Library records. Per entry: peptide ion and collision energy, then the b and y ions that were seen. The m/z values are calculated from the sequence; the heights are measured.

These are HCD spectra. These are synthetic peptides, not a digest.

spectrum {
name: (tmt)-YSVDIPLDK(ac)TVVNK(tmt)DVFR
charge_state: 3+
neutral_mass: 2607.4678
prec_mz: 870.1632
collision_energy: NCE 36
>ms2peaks
x=175.119 y=14 (y_1) / x=322.187 y=5 (y_2) / x=393.234 y=17 (b_1) / x=421.256 y=31 (y_3) /
x=480.266 y=16 (b_2) / x=536.283 y=6 (y_4) / x=553.830 y=4 (y_7^2) / x=653.888 y=4 (y_9^2) /
x=694.361 y=100 (b_4) / x=738.940 y=41 (y_10^2) / x=796.454 y=8 (y_11^2) / x=807.445 y=53 (b_5) /
x=901.522 y=30 (y_13^2) / x=958.064 y=12 (y_14^2) / x=1007.584 y=13 (y_6) / x=1094.617 y=8 (b_15^2) /
x=1106.652 y=14 (y_7) / x=1108.628 y=8 (y_17^2) / x=1132.609 y=13 (b_8) / x=1205.720 y=9 (y_8) /
x=1306.768 y=10 (y_9)
}

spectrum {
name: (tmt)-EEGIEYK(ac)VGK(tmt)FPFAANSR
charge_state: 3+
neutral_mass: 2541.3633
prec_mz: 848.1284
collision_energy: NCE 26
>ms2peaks
x=175.119 y=16 (y_1) / x=262.151 y=5 (y_2) / x=359.213 y=21 (b_1) / x=488.255 y=25 (b_2) /
x=518.268 y=9 (y_5) / x=560.790 y=11 (b_7^2) / x=633.861 y=10 (y_9^2) / x=658.361 y=13 (b_4) /
x=662.372 y=42 (y_10^2) / x=711.906 y=29 (y_11^2) / x=762.389 y=57 (y_7) / x=787.404 y=28 (b_5) /
x=796.959 y=9 (y_12^2) / x=817.464 y=79 (b_10^2) / x=878.491 y=54 (y_13^2) / x=890.998 y=100 (b_11^2) /
x=943.012 y=14 (y_14^2) / x=950.467 y=10 (b_6) / x=1013.059 y=14 (b_13^2) / x=1028.065 y=25 (y_16^2) /
x=1048.577 y=13 (b_14^2) / x=1084.096 y=6 (b_15^2) / x=1092.586 y=12 (y_17^2) / x=1120.572 y=8 (b_7) /
x=1184.633 y=16 (b_17^2) / x=1219.641 y=10 (b_8) / x=1323.737 y=13 (y_10)
}

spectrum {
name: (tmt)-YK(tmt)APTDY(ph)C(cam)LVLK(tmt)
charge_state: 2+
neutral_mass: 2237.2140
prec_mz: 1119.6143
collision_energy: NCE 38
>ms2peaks
x=376.276 y=100 (y_1) / x=393.234 y=22 (b_1) / x=489.360 y=76 (y_2) / x=567.832 y=13 (b_6^2) /
x=588.428 y=31 (y_3) / x=689.346 y=5 (b_7^2) / x=701.512 y=8 (y_4) / x=750.491 y=87 (b_2) /
x=769.362 y=16 (b_8^2) / x=821.529 y=66 (b_3) / x=825.904 y=12 (b_9^2) / x=861.543 y=5 (y_5) /
x=875.438 y=9 (b_10^2) / x=923.501 y=5 (y_11^2) / x=1019.629 y=6 (b_5) / x=1104.573 y=17 (y_6) /
x=1134.656 y=30 (b_6) / x=1417.700 y=9 (y_9)
}

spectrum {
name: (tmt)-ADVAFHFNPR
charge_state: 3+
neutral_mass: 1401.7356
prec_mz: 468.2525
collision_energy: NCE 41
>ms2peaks
x=175.119 y=16 (y_1) / x=272.172 y=22 (y_2) / x=301.207 y=9 (b_1) / x=335.675 y=12 (y_5^2) /
x=386.215 y=13 (y_3) / x=416.234 y=100 (b_2) / x=515.303 y=60 (b_3) / x=533.283 y=62 (y_4) /
x=586.340 y=61 (b_4) / x=670.342 y=21 (y_5) / x=733.408 y=18 (b_5) / x=817.410 y=6 (y_6) /
x=888.448 y=3 (y_7)
}

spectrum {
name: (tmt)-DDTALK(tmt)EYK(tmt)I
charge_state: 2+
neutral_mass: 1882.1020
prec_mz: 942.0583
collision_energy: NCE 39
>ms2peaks
x=345.197 y=76 (b_1) / x=460.224 y=100 (b_2) / x=489.360 y=32 (y_2) / x=551.829 y=15 (b_6^2) /
x=561.272 y=38 (b_3) / x=626.407 y=15 (y_6^2) / x=632.309 y=61 (b_4) / x=652.423 y=58 (y_3) /
x=661.926 y=14 (y_7^2) / x=712.450 y=34 (y_8^2) / x=745.393 y=53 (b_5) / x=769.963 y=32 (y_9^2) /
x=781.466 y=29 (y_4) / x=876.511 y=24 (b_9^2) / x=1102.651 y=33 (b_6) / x=1138.724 y=16 (y_5) /
x=1231.693 y=31 (b_7) / x=1251.808 y=13 (y_6) / x=1394.757 y=16 (b_8) / x=1423.892 y=15 (y_8) /
x=1538.919 y=17 (y_9)
}

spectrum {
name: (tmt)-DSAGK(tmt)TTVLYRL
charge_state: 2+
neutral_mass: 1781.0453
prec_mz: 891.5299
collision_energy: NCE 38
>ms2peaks
x=288.203 y=13 (y_2) / x=345.197 y=47 (b_1) / x=432.229 y=18 (b_2) / x=451.266 y=14 (y_3) /
x=503.266 y=10 (b_3) / x=509.800 y=5 (b_6^2) / x=560.324 y=24 (b_7^2) / x=564.350 y=9 (y_4) /
x=609.858 y=41 (b_8^2) / x=640.400 y=10 (y_9^2) / x=666.400 y=56 (b_9^2) / x=675.919 y=5 (y_10^2) /
x=719.435 y=100 (y_11^2) / x=747.932 y=24 (b_10^2) / x=764.466 y=9 (y_6) / x=825.983 y=31 (b_11^2) /
x=865.514 y=8 (y_7) / x=917.546 y=8 (b_5) / x=1018.593 y=4 (b_6) / x=1119.641 y=3 (b_7) /
x=1218.709 y=6 (b_8) / x=1279.794 y=8 (y_9) / x=1331.793 y=7 (b_9) / x=1350.831 y=6 (y_10) /
x=1437.863 y=21 (y_11) / x=1494.857 y=5 (b_10)
}

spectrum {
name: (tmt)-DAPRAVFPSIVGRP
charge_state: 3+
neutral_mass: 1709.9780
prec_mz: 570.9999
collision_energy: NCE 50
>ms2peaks
x=116.071 y=48 (y_1) / x=271.176 y=3 (y_5^2) / x=272.172 y=4 (y_2) / x=314.692 y=3 (y_6^2) /
x=329.193 y=12 (y_3) / x=335.198 y=43 (b_4^2) / x=345.197 y=88 (b_1) / x=370.716 y=12 (b_5^2) /
x=416.234 y=100 (b_2) / x=420.250 y=14 (b_6^2) / x=428.262 y=16 (y_4) / x=493.785 y=37 (b_7^2) /
x=541.346 y=11 (y_5) / x=542.311 y=11 (b_8^2) / x=585.827 y=30 (b_9^2) / x=628.378 y=70 (y_6) /
x=642.369 y=10 (b_10^2) / x=669.388 y=2 (b_4) / x=683.901 y=7 (y_13^2) / x=725.430 y=43 (y_7) /
x=740.425 y=3 (b_5) / x=798.465 y=10 (b_13^2) / x=839.494 y=4 (b_6) / x=872.499 y=14 (y_8) /
x=971.567 y=9 (y_9) / x=986.562 y=4 (b_7) / x=1042.604 y=9 (y_10) / x=1170.647 y=4 (b_9)
}

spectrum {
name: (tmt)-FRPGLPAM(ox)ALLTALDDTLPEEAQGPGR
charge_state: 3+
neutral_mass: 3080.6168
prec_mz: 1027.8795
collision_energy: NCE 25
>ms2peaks
x=329.193 y=3 (y_3) / x=386.215 y=9 (y_4) / x=470.728 y=10 (y_9^2) / x=514.273 y=3 (y_5) /
x=527.270 y=3 (y_10^2) / x=585.310 y=5 (y_6) / x=593.834 y=2 (b_9^2) / x=650.376 y=12 (b_10^2) /
x=706.918 y=21 (b_11^2) / x=714.353 y=3 (y_7) / x=757.442 y=17 (b_12^2) / x=792.960 y=31 (b_13^2) /
x=849.502 y=33 (b_14^2) / x=907.016 y=26 (b_15^2) / x=940.448 y=91 (y_9) / x=964.529 y=26 (b_16^2) /
x=1015.053 y=29 (b_17^2) / x=1053.532 y=12 (y_10) / x=1071.595 y=100 (b_18^2) / x=1120.122 y=2 (b_19^2) /
x=1154.580 y=12 (y_11) / x=1184.643 y=3 (b_20^2) / x=1249.164 y=5 (b_21^2) / x=1269.607 y=14 (y_12) /
x=1284.683 y=5 (b_22^2) / x=1348.712 y=9 (b_23^2) / x=1377.223 y=2 (b_24^2) / x=1384.634 y=19 (y_13) /
x=1497.718 y=9 (y_14) / x=1568.755 y=5 (y_15) / x=1669.803 y=5 (y_16)
}

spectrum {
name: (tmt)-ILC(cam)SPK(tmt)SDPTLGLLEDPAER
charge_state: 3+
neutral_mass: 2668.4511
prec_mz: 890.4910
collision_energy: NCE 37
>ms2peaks
x=175.119 y=14 (y_1) / x=343.254 y=15 (b_1) / x=456.338 y=7 (b_2) / x=472.251 y=100 (y_4) /
x=579.359 y=3 (b_6^2) / x=587.278 y=3 (y_5) / x=616.369 y=4 (b_3) / x=622.875 y=2 (b_7^2) /
x=680.389 y=64 (b_8^2) / x=703.401 y=4 (b_4) / x=779.439 y=4 (b_10^2) / x=829.405 y=1 (y_7) /
x=835.981 y=2 (b_11^2) / x=864.492 y=7 (b_12^2) / x=921.034 y=3 (b_13^2) / x=977.576 y=1 (b_14^2) /
x=984.036 y=1 (y_16^2) / x=999.511 y=2 (y_9) / x=1027.552 y=1 (y_17^2) / x=1099.611 y=5 (b_16^2) /
x=1310.695 y=12 (y_12) / x=1359.771 y=1 (b_8)
}

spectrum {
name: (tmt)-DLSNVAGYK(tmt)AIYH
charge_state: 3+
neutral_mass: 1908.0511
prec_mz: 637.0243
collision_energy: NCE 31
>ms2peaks
x=156.077 y=90 (y_1) / x=319.140 y=48 (y_2) / x=345.197 y=6 (b_1) / x=432.224 y=4 (y_3) /
x=458.281 y=5 (b_2) / x=503.261 y=6 (y_4) / x=512.295 y=4 (y_6^2) / x=540.806 y=9 (y_7^2) /
x=545.313 y=4 (b_3) / x=576.324 y=5 (y_8^2) / x=659.356 y=30 (b_4) / x=703.906 y=28 (b_9^2) /
x=739.424 y=71 (b_10^2) / x=758.425 y=17 (b_5) / x=795.966 y=100 (b_11^2) / x=829.462 y=9 (b_6) /
x=860.519 y=5 (y_5) / x=877.498 y=72 (b_12^2) / x=886.483 y=7 (b_7) / x=1080.604 y=6 (y_7) /
x=1151.641 y=3 (y_8)
}

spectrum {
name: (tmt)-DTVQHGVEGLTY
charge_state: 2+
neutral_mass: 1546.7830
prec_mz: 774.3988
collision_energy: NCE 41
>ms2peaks
x=182.081 y=4 (y_1) / x=283.129 y=3 (y_2) / x=345.197 y=7 (b_1) / x=434.230 y=59 (b_6^2) /
x=446.245 y=19 (b_2) / x=483.764 y=5 (b_7^2) / x=545.313 y=37 (b_3) / x=548.285 y=7 (b_8^2) /
x=576.796 y=5 (b_9^2) / x=673.372 y=100 (b_4) / x=810.431 y=5 (b_5) / x=867.452 y=6 (b_6) /
x=966.521 y=1 (b_7) / x=1152.585 y=1 (b_9)
}

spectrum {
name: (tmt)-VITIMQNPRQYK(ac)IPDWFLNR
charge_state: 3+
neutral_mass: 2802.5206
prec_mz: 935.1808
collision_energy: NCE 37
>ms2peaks
x=175.119 y=30 (y_1) / x=289.162 y=7 (y_2) / x=329.239 y=52 (b_1) / x=402.246 y=4 (y_3) /
x=442.323 y=21 (b_2) / x=543.370 y=21 (b_3) / x=549.314 y=3 (y_4) / x=641.879 y=3 (b_9^2) /
x=656.454 y=19 (b_4) / x=705.908 y=2 (b_10^2) / x=735.394 y=100 (y_5) / x=787.495 y=12 (b_5) /
x=872.492 y=23 (b_12^2) / x=887.973 y=5 (y_13^2) / x=915.553 y=13 (b_6) / x=929.035 y=13 (b_13^2) /
x=944.995 y=2 (y_14^2) / x=947.473 y=27 (y_7) / x=1029.596 y=13 (b_7) / x=1035.074 y=24 (b_15^2) /
x=1060.557 y=5 (y_8) / x=1074.544 y=3 (y_16^2) / x=1181.610 y=7 (y_18^2) / x=1230.663 y=4 (y_9) /
x=1238.152 y=6 (y_19^2) / x=1393.726 y=4 (y_10)
}

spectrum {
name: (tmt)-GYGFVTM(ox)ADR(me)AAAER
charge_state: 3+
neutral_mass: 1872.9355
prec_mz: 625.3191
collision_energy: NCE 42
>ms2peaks
x=175.119 y=100 (y_1) / x=287.192 y=22 (b_1) / x=304.162 y=6 (y_2) / x=344.198 y=59 (y_6^2) /
x=375.199 y=8 (y_3) / x=401.712 y=5 (y_7^2) / x=437.230 y=11 (y_8^2) / x=446.236 y=20 (y_4) /
x=450.255 y=12 (b_2) / x=507.276 y=56 (b_3) / x=517.273 y=32 (y_5) / x=654.345 y=86 (b_4) /
x=687.390 y=4 (y_6) / x=753.413 y=27 (b_5) / x=854.461 y=9 (b_6) / x=1001.496 y=5 (b_7)
}